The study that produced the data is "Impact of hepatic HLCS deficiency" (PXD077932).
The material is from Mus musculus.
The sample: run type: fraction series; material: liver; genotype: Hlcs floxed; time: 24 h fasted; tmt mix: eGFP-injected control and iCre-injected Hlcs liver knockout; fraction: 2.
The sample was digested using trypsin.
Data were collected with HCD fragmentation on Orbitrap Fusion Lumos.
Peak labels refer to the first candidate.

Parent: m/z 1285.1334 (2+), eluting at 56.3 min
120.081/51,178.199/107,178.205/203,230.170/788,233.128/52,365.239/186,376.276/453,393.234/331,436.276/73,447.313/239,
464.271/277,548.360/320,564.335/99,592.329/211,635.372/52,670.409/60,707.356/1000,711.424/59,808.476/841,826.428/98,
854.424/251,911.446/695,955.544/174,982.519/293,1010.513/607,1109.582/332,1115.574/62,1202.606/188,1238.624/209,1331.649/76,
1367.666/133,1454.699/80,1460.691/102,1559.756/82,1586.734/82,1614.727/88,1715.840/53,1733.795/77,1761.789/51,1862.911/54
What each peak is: 120.081 (imm(F)); 230.170 (intact tag); 365.239 (a1); 376.276 (y1); 393.234 (b1); 436.276 (a2); 447.313 (y2); 464.271 (b2); 548.360 (y3); 564.335 (a3); 592.329 (b3); 707.356 (b4); 711.424 (y4); 808.476 (y5); 826.428 (a5); 854.424 (b5); 911.446 (b6); 955.544 (y6); 982.519 (a7); 1010.513 (b7); 1109.582 (b8); 1115.574 (y7); 1202.606 (y8); 1238.624 (b9); 1331.649 (y9); 1367.666 (b10); 1454.699 (b11); 1460.691 (y10); 1559.756 (y11); 1586.734 (a12); 1614.727 (b12); 1715.840 (y13); 1733.795 (a13); 1761.789 (b13); 1862.911 (y14)
Interpretation: (+229.16)-YAQDFGVVEESC(+57.02)FPYTAK(+229.16), very high, 99%
PTMs: a TMT 6/10/11-plex tag on the N-terminus, carbamidomethylation on C12 and a TMT 6/10/11-plex tag on K18
Chemical formula: C112[13C]8H175N23[15N]2O35S
Monoisotopic mass: 2568.2612 Da
Cleavages seen: 17 of 17
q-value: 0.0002
Organism: Mus musculus
Measured neutral mass: 2568.252 Da
Order not shown by the fragments: none